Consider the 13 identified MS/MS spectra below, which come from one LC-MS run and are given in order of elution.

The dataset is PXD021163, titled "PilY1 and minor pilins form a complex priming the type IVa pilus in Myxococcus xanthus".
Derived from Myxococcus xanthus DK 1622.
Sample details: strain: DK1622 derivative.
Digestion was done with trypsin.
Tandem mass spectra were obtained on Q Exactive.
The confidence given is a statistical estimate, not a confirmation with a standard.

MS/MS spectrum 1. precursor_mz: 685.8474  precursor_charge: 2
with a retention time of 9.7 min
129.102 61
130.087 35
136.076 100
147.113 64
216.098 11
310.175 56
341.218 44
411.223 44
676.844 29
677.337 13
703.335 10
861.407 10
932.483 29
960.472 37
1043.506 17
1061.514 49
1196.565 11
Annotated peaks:
  129.102 y1-18
  130.087 y1-17
  136.076 imm(Y)
  147.113 y1
  310.175 y2
  411.223 y3
  676.844 precursor-18^2
  677.337 precursor-17^2
  703.335 b6
  861.407 b8
  932.483 a9
  960.472 b9
  1043.506 b10-18
  1061.514 b10
  1196.565 y11-18
Leading candidate: RTQTSEGTVTYK (fairly high)
Chemical formula: C57H95N17O22
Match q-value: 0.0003
Observed mass: 1369.680 Da

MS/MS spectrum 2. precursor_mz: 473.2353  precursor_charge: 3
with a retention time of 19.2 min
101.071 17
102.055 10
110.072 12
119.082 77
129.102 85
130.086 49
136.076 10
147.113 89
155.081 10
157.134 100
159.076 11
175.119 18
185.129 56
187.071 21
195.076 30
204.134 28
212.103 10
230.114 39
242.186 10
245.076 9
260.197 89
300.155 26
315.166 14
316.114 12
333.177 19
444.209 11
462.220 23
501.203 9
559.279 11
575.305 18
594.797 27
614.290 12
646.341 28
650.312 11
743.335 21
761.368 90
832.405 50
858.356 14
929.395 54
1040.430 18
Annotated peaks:
  101.071 imm(Q)
  102.055 imm(E)
  129.102 y1-18
  130.086 y1-17
  147.113 y1
  212.103 b2-18
  230.114 b2
  242.186 y2-18
  260.197 y2
  315.166 y5-17^2
  316.114 internal-ADE
  501.203 internal-NRDD
  559.279 y9^2
  594.797 y10^2
  650.312 y11-17^2
Leading candidate: TQADELNRDDIK (fairly high)
Chemical formula: C57H96N18O24
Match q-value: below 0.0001
Observed mass: 1416.684 Da

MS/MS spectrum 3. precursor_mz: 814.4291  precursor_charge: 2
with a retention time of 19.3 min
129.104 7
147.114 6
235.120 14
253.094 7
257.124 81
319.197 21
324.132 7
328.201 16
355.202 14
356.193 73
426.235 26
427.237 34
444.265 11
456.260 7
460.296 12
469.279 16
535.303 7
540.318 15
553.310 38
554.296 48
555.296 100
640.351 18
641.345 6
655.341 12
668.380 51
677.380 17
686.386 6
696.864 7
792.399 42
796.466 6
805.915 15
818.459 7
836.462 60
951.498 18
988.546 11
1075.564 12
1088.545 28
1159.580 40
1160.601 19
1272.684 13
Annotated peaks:
  129.104 y1-18
  147.114 y1
  235.120 internal-PH
  253.094 internal-HD
  257.124 b3
  319.197 y3
  324.132 internal-AHD
  328.201 a4
  356.193 b4
  456.260 y4
  469.279 b5
  535.303 y5-18
  540.318 b6
  553.310 y5
  640.351 y6
  655.341 b13^2
  677.380 b7
  686.386 y13^2
  696.864 b14-18^2
  792.399 b8
  805.915 precursor-17^2
  818.459 y8-18
  836.462 y8
  951.498 y9
  988.546 b10
  1075.564 b11
  1088.545 y10
  1159.580 y11
  1272.684 y12
Leading candidate: GAQVIAHDPVSPHTAK (high)
Chemical formula: C71H114N22O22
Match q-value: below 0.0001
Observed mass: 1626.844 Da

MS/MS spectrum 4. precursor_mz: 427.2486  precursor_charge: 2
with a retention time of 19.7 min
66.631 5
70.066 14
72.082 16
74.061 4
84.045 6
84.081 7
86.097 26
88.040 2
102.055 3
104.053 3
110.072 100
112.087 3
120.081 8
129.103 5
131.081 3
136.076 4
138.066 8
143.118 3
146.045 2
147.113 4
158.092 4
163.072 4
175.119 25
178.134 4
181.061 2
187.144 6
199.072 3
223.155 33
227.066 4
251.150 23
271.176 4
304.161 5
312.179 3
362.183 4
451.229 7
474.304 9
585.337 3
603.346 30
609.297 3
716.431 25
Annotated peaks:
  72.082 imm(V)
  84.045 imm(E-18)
  86.097 imm(L/I)
  102.055 imm(E)
  110.072 imm(H)
  112.087 imm(R-17)
  158.092 y1-17
  175.119 y1
  223.155 a2
  251.150 b2
  271.176 y2-17
  362.183 b3-18
  474.304 y4
  585.337 y5-18
  603.346 y5
  716.431 y6
Leading candidate: HLESVLR (high)
Chemical formula: C37H64N12O11
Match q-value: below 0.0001
Observed mass: 852.483 Da

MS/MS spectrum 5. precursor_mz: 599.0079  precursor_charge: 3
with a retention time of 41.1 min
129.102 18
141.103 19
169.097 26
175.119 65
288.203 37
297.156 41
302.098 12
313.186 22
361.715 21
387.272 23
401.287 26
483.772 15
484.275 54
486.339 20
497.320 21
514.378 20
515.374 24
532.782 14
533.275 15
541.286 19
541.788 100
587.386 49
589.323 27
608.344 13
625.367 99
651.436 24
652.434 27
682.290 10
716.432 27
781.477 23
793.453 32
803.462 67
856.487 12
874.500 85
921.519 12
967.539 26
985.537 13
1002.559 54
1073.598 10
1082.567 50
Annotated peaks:
  141.103 internal-PA-28
  169.097 internal-PA
  175.119 y1
  288.203 y2
  297.156 internal-QPA
  313.186 b6^2
  361.715 b7^2
  387.272 y3
  486.339 y4
  587.386 y5
  608.344 b6-17
  625.367 b6
  716.432 y6
  793.453 b8
  803.462 y7
  856.487 y8-18
  874.500 y8
  921.519 b9
  985.537 y9-17
  1002.559 y9
  1073.598 y10
Leading candidate: KPASIQPAQASETVVLR (high)
Chemical formula: C78H135N23O25
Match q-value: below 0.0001
Observed mass: 1794.002 Da

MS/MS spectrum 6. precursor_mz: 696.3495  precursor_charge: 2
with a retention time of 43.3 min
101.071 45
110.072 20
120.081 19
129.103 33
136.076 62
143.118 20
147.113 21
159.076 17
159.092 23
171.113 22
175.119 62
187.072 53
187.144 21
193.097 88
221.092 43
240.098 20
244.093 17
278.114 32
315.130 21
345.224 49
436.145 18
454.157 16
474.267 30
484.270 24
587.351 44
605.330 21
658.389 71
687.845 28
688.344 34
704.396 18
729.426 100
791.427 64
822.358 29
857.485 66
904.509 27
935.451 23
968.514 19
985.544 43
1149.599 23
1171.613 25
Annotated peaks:
  101.071 imm(Q)
  136.076 imm(Y)
  143.118 internal-GL-28
  159.076 internal-GE-28
  171.113 internal-GL
  175.119 y1
  187.072 internal-GE
  193.097 a2
  221.092 b2
  278.114 b3
  315.130 internal-GEQ
  345.224 y3
  474.267 y4
  484.270 y9-18^2
  587.351 y5
  658.389 y6
  729.426 y7
  857.485 y8
  968.514 y9-17
  985.544 y9
  1171.613 y11
Leading candidate: GYGEQQAALEGLR (high)
Chemical formula: C59H94N18O21
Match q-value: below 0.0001
Observed mass: 1390.684 Da

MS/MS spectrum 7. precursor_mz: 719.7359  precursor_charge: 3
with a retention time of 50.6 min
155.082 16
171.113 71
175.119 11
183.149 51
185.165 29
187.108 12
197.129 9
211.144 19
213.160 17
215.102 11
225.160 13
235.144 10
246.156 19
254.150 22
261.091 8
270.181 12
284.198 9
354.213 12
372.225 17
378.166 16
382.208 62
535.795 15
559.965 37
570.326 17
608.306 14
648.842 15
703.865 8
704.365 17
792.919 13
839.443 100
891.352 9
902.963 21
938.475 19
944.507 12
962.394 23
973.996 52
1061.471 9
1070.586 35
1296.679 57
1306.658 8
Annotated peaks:
  155.082 internal-PG
  171.113 b2
  183.149 internal-PI-28
  197.129 internal-VP
  211.144 internal-PI
  254.150 internal-PGV
  270.181 b3
  354.213 y3-18
  372.225 y3
  382.208 internal-PGVQ
  535.795 y10^2
  570.326 y5
  608.306 internal-PGVQPE
  648.842 y12^2
  703.865 y13-18^2
  704.365 y13-17^2
  839.443 y16^2
  944.507 y18^2
  1070.586 y10
  1296.679 y12
Leading candidate: VAVPIPGVQPEPSTSKPTPQK (fairly high)
Chemical formula: C97H161N25O30
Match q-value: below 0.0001
Observed mass: 2156.186 Da

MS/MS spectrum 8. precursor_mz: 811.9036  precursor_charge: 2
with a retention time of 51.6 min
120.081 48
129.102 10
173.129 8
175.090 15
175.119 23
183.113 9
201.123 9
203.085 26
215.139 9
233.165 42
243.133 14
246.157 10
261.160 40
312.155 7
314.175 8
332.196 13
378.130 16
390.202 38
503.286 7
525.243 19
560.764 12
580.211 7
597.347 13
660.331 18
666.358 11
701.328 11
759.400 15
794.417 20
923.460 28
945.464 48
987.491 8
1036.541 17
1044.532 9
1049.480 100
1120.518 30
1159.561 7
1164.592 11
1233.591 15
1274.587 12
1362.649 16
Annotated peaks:
  120.081 imm(F)
  173.129 a2
  175.119 y1
  183.113 b2-18
  201.123 b2
  246.157 y2
  312.155 b3-18
  666.358 y6
  794.417 y7
  923.460 y8
  1036.541 y9
  1164.592 y10
Leading candidate: VTEEQLEQTTAFAR (high)
Chemical formula: C69H111N19O26
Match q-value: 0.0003
Observed mass: 1621.793 Da
Apparently also in the isolation window: FLELAPNHAYYER (2+, m/z 811.90): b2 261.160, b3 390.202, b4 503.286, y5 701.328, y8 1049.480, y9 1120.518, y11 1362.649

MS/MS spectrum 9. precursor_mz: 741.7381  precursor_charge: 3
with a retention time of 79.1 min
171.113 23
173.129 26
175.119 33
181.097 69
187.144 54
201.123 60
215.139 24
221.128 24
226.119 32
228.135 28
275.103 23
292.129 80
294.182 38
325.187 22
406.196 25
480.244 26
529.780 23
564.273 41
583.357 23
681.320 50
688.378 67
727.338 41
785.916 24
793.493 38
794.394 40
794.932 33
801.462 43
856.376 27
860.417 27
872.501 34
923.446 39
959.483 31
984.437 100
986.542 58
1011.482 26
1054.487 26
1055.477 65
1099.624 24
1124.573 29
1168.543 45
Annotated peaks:
  275.103 b2-17
  292.129 b2
  294.182 y2
  688.378 y6
  801.462 y7
  872.501 y8
  986.542 y9
  1011.482 b9
  1099.624 y10
  1124.573 b10
Leading candidate: YQANAKATYLLNALGTHVFK (fairly high)
Chemical formula: C103H159N27O28
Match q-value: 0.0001
Observed mass: 2222.192 Da
Apparently also in the isolation window: YQAEGTPLVVLAGAEYGTGSSR (3+, m/z 742.71): y1 175.119, y6 564.273, y7 727.338, y8 856.376, b8 860.417, b9 959.483, y10 984.437, y11 1055.477

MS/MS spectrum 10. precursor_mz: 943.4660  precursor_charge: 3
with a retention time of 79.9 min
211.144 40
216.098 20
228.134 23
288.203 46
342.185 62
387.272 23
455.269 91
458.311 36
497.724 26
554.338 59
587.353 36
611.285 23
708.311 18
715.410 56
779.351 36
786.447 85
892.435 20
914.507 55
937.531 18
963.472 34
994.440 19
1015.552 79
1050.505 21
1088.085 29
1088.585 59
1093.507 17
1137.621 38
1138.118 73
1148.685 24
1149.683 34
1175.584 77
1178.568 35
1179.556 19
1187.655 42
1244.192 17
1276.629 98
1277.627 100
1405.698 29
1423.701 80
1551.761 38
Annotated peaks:
  216.098 internal-SQ
  228.134 internal-NL
  288.203 y2
  387.272 y3
  458.311 y4
  587.353 y5
  708.311 internal-PDMHNL
  715.410 y6
  779.351 b7
  786.447 y7
  892.435 b8
  914.507 y8
  963.472 b9
  1015.552 y9
  1050.505 b10
  1175.584 y10
  1178.568 b11
  1276.629 y11
  1277.627 b12
  1405.698 b13
  1423.701 y12
  1551.761 y13
Leading candidate: LAPDMHNLASQVQFTC(cam)TQAQEAVLR (high)
Chemical formula: C120H194N36O39S2
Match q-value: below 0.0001
Observed mass: 2827.376 Da

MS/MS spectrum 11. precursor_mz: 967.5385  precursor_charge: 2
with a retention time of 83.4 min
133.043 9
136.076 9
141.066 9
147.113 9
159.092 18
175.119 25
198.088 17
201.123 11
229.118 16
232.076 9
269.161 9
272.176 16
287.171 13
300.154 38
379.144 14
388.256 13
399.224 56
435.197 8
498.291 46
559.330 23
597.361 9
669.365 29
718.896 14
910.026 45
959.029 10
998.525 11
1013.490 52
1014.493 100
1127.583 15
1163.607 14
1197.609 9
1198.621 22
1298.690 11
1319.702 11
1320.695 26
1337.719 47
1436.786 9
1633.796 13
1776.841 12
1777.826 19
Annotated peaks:
  175.119 y1
  201.123 a2
  229.118 b2
  300.154 b3
  399.224 b4
  498.291 b5
  559.330 y4
  597.361 b6
  669.365 y11^2
  718.896 y12^2
  910.026 y16^2
  959.029 precursor-17^2
  1127.583 y9
  1319.702 y11-18
  1320.695 y11-17
  1337.719 y11
  1436.786 y12
Leading candidate: DLAVVVPLELPNDEVRR (high)
Chemical formula: C85H144N24O27
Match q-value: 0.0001
Observed mass: 1933.062 Da

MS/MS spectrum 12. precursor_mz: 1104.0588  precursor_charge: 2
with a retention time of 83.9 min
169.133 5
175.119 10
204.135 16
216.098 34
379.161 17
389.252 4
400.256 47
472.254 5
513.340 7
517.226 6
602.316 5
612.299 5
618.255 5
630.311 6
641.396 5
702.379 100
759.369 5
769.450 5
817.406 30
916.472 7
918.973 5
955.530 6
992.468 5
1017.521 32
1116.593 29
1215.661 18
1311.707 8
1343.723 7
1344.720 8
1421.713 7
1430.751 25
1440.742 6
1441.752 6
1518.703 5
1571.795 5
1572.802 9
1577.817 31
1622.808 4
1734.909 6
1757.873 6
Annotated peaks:
  175.119 y1
  389.252 y3
  602.316 a7
  612.299 b7-18
  630.311 b7
  702.379 y6
  759.369 b8-18
  817.406 y7
  916.472 y8
  992.468 b10
  1017.521 y9
  1116.593 y10
  1215.661 y11
  1343.723 y12
  1344.720 y12 isotope
  1430.751 y13
  1577.817 y14
Leading candidate: IGSSEGVFSQVVTVDPSELTR (high)
Chemical formula: C95H155N25O35
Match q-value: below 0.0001
Observed mass: 2206.103 Da
Apparently also in the isolation window: SQYANAMEGDALWQQLPVGK (2+, m/z 1103.53): y2 204.135, b2 216.098, b3 379.161, y4 400.256, y5 513.340, y6 641.396, y12 1311.707, y13 1440.742, y14 1571.795

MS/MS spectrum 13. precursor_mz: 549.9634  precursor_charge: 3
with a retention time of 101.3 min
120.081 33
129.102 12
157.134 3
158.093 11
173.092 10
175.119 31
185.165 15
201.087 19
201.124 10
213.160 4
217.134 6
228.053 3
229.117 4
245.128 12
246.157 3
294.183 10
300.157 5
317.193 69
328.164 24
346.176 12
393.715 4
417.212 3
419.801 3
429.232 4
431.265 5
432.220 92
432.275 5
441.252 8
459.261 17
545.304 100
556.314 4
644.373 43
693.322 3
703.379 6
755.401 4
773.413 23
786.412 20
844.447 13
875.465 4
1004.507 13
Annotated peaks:
  120.081 imm(F)
  158.093 y1-17
  173.092 internal-TA
  175.119 y1
  185.165 internal-VI-28
  201.087 internal-AE
  201.124 internal-EV-28
  213.160 internal-VI
  217.134 a2
  229.117 internal-EV
  245.128 b2
  246.157 y2
  300.157 internal-AEV
  317.193 y3
  328.164 b3-18
  346.176 b3
  417.212 internal-PFTA
  431.265 a4
  432.220 y4
  441.252 b4-18
  459.261 b4
  545.304 y5
  556.314 b5
  644.373 y6
  703.379 b6
  755.401 y7-18
  773.413 y7
  786.412 b7-18
  844.447 y8
  875.465 b8
  1004.507 b9
Leading candidate: FPTLPFTAEVIDAAR (high)
Chemical formula: C77H118N18O22
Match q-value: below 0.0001
Observed mass: 1646.868 Da